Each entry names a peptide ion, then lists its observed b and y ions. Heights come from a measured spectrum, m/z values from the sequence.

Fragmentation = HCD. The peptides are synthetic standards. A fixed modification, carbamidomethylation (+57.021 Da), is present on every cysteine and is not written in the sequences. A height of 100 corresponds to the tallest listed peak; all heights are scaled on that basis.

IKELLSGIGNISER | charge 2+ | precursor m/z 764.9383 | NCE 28
175.119 | 11% = y1
242.186 | 20% = b2
304.162 | 2% = y2
371.229 | 26% = b3
391.194 | 7% = y3
484.313 | 19% = b4
504.278 | 2% = y4
597.397 | 17% = b5
618.321 | 6% = y5
675.342 | 34% = y6
684.429 | 9% = b6
708.396 | 33% = y13^2
741.451 | 5% = b7
788.426 | 11% = y7
845.448 | 48% = y8
854.535 | 9% = b8
932.480 | 100% = y9
1045.564 | 53% = y10
1138.683 | 2% = b11
1158.648 | 38% = y11
1287.690 | 65% = y12

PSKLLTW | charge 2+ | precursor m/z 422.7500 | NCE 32
185.092 | 14% = b2
205.097 | 100% = y1
270.181 | 6% = b5^2
306.145 | 57% = y2
313.187 | 44% = b3
320.705 | 4% = b6^2
419.229 | 4% = y3
426.271 | 52% = b4
539.355 | 24% = b5
640.403 | 17% = b6
747.440 | 37% = y6

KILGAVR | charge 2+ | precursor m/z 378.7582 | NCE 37
175.119 | 65% = y1
242.186 | 5% = b2
258.169 | 1% = y5^2
274.187 | 2% = y2
345.224 | 3% = y3
402.246 | 34% = y4
515.330 | 100% = y5
628.414 | 38% = y6

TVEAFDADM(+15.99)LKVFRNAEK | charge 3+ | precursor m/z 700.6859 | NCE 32
147.113 | 6% = y1
201.123 | 69% = b2
276.155 | 1% = y2
330.166 | 15% = b3
347.193 | 2% = y3
401.203 | 6% = b4
461.235 | 4% = y4
496.288 | 1% = y8^2
617.337 | 5% = y5
626.348 | 11% = y10^2
683.861 | 5% = y11^2
719.380 | 25% = y12^2
764.405 | 12% = y6
776.893 | 27% = y13^2
850.427 | 36% = y14^2
863.473 | 15% = y7
877.433 | 12% = b15^2
885.946 | 48% = y15^2
950.467 | 100% = y16^2
991.568 | 11% = y8
1000.001 | 3% = y17^2
1104.652 | 4% = y9
1251.688 | 3% = y10
1366.715 | 2% = y11

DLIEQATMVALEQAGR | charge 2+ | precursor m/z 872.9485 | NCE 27
175.119 | 18% = y1
229.118 | 60% = b2
342.202 | 46% = b3
431.236 | 23% = y4
471.245 | 37% = b4
560.279 | 40% = y5
670.341 | 22% = b6
673.363 | 36% = y6
744.400 | 91% = y7
843.468 | 68% = y8
974.509 | 52% = y9
1075.556 | 100% = y10
1146.594 | 81% = y11
1274.652 | 44% = y12
1403.695 | 68% = y13

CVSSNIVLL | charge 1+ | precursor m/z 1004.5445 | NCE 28
245.186 | 2% = y2
260.106 | 22% = b2
344.254 | 1% = y3
347.138 | 19% = b3
434.170 | 5% = b4
548.213 | 37% = b5
661.297 | 100% = b6
760.366 | 46% = b7
873.450 | 17% = b8

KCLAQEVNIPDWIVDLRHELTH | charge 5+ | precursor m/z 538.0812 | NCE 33
129.066 | 5% = y2^2
156.077 | 100% = y1
237.131 | 2% = b4^2
257.124 | 30% = y2
289.133 | 7% = b2
301.160 | 9% = b5^2
302.503 | 5% = y7^3
365.681 | 12% = b6^2
370.208 | 9% = y3
373.868 | 5% = y9^3
396.709 | 1% = y6^2
402.217 | 23% = b3
411.563 | 1% = y10^3
415.215 | 4% = b7^2
453.251 | 63% = y7^2
472.237 | 4% = b8^2
473.254 | 35% = b4
499.251 | 4% = y4
510.765 | 21% = y8^2
528.779 | 3% = b9^2
544.283 | 48% = y13^3
560.299 | 52% = y9^2
581.977 | 3% = y14^3
601.313 | 21% = b5
616.841 | 24% = y10^2
636.310 | 3% = y5
709.881 | 26% = y11^2
730.355 | 42% = b6
767.394 | 23% = y12^2
792.411 | 2% = y6
815.920 | 71% = y13^2
829.424 | 5% = b7
872.462 | 2% = y14^2
905.495 | 7% = y7
929.484 | 2% = y15^2
943.467 | 9% = b8
1020.522 | 6% = y8
1056.551 | 3% = b9
1119.591 | 6% = y9
1232.675 | 1% = y10

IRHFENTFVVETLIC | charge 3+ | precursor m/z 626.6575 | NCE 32
179.048 | 100% = y1
270.192 | 2% = b2
292.133 | 20% = y2
399.206 | 1% = b6^2
449.730 | 12% = b7^2
523.264 | 32% = b8^2
554.320 | 2% = b4
572.799 | 52% = b9^2
622.333 | 25% = b10^2
683.362 | 2% = b5
686.854 | 25% = b11^2
737.378 | 16% = b12^2
793.920 | 2% = b13^2
797.405 | 1% = b6
898.453 | 4% = b7
1045.521 | 12% = b8
1144.590 | 25% = b9
1243.658 | 5% = b10
1372.701 | 2% = b11
1586.833 | 1% = b13

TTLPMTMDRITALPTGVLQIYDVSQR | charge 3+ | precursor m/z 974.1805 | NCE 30
175.119 | 14% = y1
203.103 | 23% = b2
303.178 | 7% = y2
316.187 | 2% = b3
390.210 | 29% = y3
413.239 | 2% = b4
489.278 | 59% = y4
561.301 | 2% = y9^2
604.305 | 29% = y5
639.346 | 11% = y11^2
666.836 | 4% = b12^2
738.396 | 31% = y13^2
767.368 | 100% = y6
794.938 | 3% = y14^2
850.939 | 7% = b16^2
880.452 | 70% = y7
900.473 | 2% = b17^2
1008.511 | 79% = y8
1015.573 | 7% = y18^2
1047.496 | 3% = b9
1121.595 | 56% = y9
1138.607 | 7% = y20^2
1160.580 | 3% = b10
1220.663 | 8% = y10
1254.651 | 6% = y22^2
1261.628 | 7% = b11
1277.685 | 16% = y11
1303.177 | 62% = y23^2
1332.665 | 22% = b12
1378.733 | 6% = y12
1445.749 | 56% = b13
1475.785 | 46% = y13

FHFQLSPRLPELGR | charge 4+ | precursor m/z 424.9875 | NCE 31
175.119 | 9% = y1
232.140 | 7% = y2
280.634 | 1% = b4^2
285.135 | 21% = b2
313.191 | 1% = y8^3
345.224 | 13% = y3
380.692 | 3% = b6^2
420.756 | 3% = y7^2
432.203 | 11% = b3
469.283 | 100% = y8^2
474.267 | 2% = y4
507.269 | 3% = b8^2
508.277 | 1% = b13^3
512.799 | 26% = y9^2
560.262 | 18% = b4
563.811 | 4% = b9^2
569.341 | 6% = y10^2
571.320 | 5% = y5
673.346 | 7% = b5
684.404 | 4% = y6

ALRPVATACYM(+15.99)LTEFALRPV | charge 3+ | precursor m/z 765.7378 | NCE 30
215.139 | 100% = y2
341.230 | 23% = b3
355.221 | 3% = b7^2
371.240 | 50% = y3
390.740 | 9% = b8^2
470.755 | 18% = b9^2
484.324 | 39% = y4
537.351 | 11% = b5
552.287 | 32% = b10^2
555.361 | 43% = y5
608.388 | 14% = b6
625.805 | 45% = b11^2
682.347 | 11% = b12^2
702.430 | 78% = y6
709.436 | 20% = b7
732.871 | 11% = b13^2
780.473 | 46% = b8
797.392 | 7% = b14^2
831.472 | 77% = y7
870.926 | 4% = b15^2
932.520 | 89% = y8
940.503 | 57% = b9
1041.037 | 69% = b18^2
1045.604 | 49% = y9
1103.567 | 32% = b10
1192.639 | 11% = y10
1250.602 | 18% = b11
1355.703 | 6% = y11
1363.686 | 6% = b12

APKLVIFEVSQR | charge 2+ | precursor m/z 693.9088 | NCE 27
169.097 | 18% = b2
175.119 | 6% = y1
297.192 | 35% = b3
303.178 | 3% = y2
390.210 | 13% = y3
410.276 | 61% = b4
489.278 | 15% = y4
509.345 | 56% = b5
609.864 | 71% = y10^2
618.321 | 22% = y5
622.429 | 35% = b6
658.390 | 43% = y11^2
765.389 | 70% = y6
769.497 | 9% = b7
878.473 | 100% = y7
898.540 | 6% = b8
977.541 | 94% = y8
997.608 | 6% = b9
1084.640 | 1% = b10
1090.625 | 59% = y9
1212.699 | 1% = b11
1218.720 | 19% = y10

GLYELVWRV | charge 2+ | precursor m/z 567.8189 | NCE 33
171.113 | 14% = b2
274.187 | 14% = y2
334.176 | 16% = b3
460.267 | 62% = y3
463.219 | 11% = b4
482.766 | 2% = y7^2
509.279 | 2% = b8^2
559.335 | 74% = y4
576.303 | 4% = b5
672.419 | 100% = y5
801.462 | 81% = y6
964.525 | 53% = y7

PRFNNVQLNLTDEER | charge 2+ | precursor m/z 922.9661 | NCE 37
175.119 | 95% = y1
254.161 | 41% = b2
304.162 | 74% = y2
428.725 | 6% = b7^2
433.204 | 100% = y3
629.315 | 10% = b5
649.279 | 16% = y5
728.384 | 19% = b6
762.363 | 17% = y6
856.442 | 19% = b7
874.440 | 7% = y14^2
876.406 | 21% = y7
969.526 | 9% = b8
989.490 | 20% = y8
1083.569 | 21% = b9
1117.548 | 28% = y9
1216.617 | 17% = y10
1330.660 | 5% = y11
1412.728 | 40% = b12
1541.771 | 6% = b13
1591.771 | 14% = y13